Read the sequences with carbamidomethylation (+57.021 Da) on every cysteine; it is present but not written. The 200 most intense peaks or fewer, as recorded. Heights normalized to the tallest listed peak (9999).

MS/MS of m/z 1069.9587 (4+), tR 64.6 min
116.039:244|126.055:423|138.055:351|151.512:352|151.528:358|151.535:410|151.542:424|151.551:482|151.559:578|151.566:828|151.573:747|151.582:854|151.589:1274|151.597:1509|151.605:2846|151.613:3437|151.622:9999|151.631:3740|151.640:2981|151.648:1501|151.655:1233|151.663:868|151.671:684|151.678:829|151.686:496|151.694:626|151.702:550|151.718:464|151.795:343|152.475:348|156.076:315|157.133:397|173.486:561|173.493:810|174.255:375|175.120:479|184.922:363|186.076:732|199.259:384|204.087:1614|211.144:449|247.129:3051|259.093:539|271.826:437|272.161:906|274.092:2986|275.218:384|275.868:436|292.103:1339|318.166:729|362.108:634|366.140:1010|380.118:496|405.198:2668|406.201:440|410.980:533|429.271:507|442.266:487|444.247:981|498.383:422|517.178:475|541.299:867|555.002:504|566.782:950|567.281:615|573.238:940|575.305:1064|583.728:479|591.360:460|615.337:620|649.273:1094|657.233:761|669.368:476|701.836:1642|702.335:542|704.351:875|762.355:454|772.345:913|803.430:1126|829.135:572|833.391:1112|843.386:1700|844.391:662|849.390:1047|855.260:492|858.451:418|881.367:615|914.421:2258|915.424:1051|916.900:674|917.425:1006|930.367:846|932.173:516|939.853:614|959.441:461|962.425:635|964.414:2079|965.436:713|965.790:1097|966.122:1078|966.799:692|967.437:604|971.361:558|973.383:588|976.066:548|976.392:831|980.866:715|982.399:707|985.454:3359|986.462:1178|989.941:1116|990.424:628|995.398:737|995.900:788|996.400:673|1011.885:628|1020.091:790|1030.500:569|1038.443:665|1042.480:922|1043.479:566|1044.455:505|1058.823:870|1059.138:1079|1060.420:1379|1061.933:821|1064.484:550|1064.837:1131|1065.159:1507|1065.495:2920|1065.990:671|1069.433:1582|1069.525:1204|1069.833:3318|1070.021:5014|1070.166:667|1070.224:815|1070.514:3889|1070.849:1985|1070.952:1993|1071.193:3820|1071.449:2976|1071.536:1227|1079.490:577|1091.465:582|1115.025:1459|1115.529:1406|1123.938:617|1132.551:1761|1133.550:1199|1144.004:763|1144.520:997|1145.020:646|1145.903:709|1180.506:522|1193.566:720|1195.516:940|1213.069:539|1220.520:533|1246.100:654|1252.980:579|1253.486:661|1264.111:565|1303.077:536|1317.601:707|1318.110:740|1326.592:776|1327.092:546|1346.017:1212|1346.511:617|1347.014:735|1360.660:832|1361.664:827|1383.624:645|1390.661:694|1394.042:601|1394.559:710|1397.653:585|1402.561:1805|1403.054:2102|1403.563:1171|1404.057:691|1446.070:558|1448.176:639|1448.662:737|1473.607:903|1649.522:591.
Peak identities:
444.247,y4
1132.551,y10
566.782,y10++
1079.490,y19++
1144.004,y20++ +E
615.337,b6
567.281,y10++ isotope
1133.550,y10 isotope
Top candidate: TASLELGEDDDEQEDDDIEYFCQAVGEAPSEDLFPEAK
ID confidence: toss-up, 60%
Close rivals: none

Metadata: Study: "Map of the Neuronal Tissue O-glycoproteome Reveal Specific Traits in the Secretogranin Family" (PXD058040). Source species: Homo sapiens. Sample conditions: strain: SH-SY5Y; material: conditioned culture medium (secretome); genotype: wild type; medium: serum-free RPMI. The protease used was trypsin. Fragmentation by HCD; spectra measured on Orbitrap Fusion.